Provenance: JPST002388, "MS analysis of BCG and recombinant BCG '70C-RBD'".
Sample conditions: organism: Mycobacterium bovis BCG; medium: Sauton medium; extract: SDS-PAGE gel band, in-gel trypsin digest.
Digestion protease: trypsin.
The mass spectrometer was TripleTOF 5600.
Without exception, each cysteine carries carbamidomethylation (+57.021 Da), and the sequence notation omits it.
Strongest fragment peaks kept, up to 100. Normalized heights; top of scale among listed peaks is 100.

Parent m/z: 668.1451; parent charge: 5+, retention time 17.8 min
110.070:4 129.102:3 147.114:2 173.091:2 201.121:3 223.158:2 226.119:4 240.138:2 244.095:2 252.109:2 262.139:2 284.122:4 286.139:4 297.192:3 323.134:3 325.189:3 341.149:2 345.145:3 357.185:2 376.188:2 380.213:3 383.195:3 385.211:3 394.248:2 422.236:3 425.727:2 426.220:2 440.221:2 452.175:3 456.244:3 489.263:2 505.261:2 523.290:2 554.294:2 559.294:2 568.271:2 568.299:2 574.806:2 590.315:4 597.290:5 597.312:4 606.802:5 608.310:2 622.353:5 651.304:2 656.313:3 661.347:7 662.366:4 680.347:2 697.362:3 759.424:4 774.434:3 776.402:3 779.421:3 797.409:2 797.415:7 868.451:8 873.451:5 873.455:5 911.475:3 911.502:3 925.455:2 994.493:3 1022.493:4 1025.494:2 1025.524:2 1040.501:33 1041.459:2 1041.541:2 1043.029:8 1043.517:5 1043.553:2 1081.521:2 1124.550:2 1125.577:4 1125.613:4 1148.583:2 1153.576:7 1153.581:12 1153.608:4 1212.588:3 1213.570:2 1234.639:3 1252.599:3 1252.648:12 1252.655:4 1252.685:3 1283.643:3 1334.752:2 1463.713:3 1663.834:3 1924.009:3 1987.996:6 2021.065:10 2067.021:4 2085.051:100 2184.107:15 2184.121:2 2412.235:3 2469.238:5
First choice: KQGPGEVTAGDIVPPAGVTVHNPGM(+15.99)HIATLNDK (0.98)
Chemical formula: C144H234N42O47S
Backbone bonds with an ion: 19 of 32
Neutral mass: 3335.689 Da
Assigned peaks: y1 147.114, y2 262.139, y3 376.188, y4 489.263, y5 590.315, y6 661.347, y7 774.434, y8 911.502, y8++ 456.244, y11 1212.588, y11++ 606.802, y13 1463.713, y15 1663.834, y19 1987.996, y19++ 994.493, y20 2085.051, y20++ 1043.029, y21 2184.121, y23 2412.235, y24 2469.238, b6 597.290, b8 797.415, b9 868.451, b10 925.455, b11 1040.501, b12 1153.581, b13 1252.655, y1-H2O 129.102, y11-CH4SO++ 574.806, y16-NH3++ 873.451, y19-CH4SO 1924.009, y20-CH4SO 2021.065, y20-H2O 2067.021, b2-NH3 240.138, b5-NH3++ 226.119, b8-H2O 779.421, b9-H2O++ 425.727, b9-NH3++ 426.220, b11-H2O 1022.493, b12-H2O++ 568.299, b13-H2O 1234.639, a12 1125.577, int(TA) 173.091, int(VT) 201.121, int(AGD) 244.095, int(HN) 252.109, int(PGE) 284.122, int(GEV) 286.139, int(PAGV) 325.189, int(GPGE) 341.149, int(TAGD) 345.145, int(PGEV) 383.195, int(GDIV) 385.211, int(PPAGV) 422.236, int(PPAGVT) 523.290, Imm-H 110.070, y20++ iso1 1043.517